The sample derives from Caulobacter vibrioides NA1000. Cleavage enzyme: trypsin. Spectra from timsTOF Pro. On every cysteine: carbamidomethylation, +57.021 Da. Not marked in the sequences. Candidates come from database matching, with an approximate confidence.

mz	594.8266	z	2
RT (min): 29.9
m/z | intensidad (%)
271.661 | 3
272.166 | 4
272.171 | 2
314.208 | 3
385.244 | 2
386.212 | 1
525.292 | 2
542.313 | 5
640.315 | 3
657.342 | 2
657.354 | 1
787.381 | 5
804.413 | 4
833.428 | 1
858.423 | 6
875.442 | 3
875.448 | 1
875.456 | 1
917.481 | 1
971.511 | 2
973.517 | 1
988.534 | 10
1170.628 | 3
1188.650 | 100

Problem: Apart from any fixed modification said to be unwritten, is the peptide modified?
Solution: None.

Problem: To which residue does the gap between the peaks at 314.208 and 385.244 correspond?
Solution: The residue mass of alanine (A) is 71.037, which matches the gap of 71.036.

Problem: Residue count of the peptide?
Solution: Length: 10 residues.

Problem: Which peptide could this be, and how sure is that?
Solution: SLLAFDNRPR
Confidence in the match: 99%

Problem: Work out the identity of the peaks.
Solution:
1188.650,p
988.534,y8
858.423,y7-NH3
542.313,y4
787.381,y6-NH3
804.413,y6
640.315,y5-NH3
314.208,b3
272.171,y2
525.292,y4-NH3
971.511,y8-NH3
385.244,b4
657.342,y5
917.481,b8
875.448,y7

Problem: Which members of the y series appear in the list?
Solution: y2, y4, y5, y6, y7 and y8.

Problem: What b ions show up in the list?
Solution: b3, b4 and b8.

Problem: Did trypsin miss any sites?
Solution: No missed cleavages.

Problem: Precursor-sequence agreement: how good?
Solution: The calculated m/z equals 594.8278; accordingly, the error equals -2.1 ppm.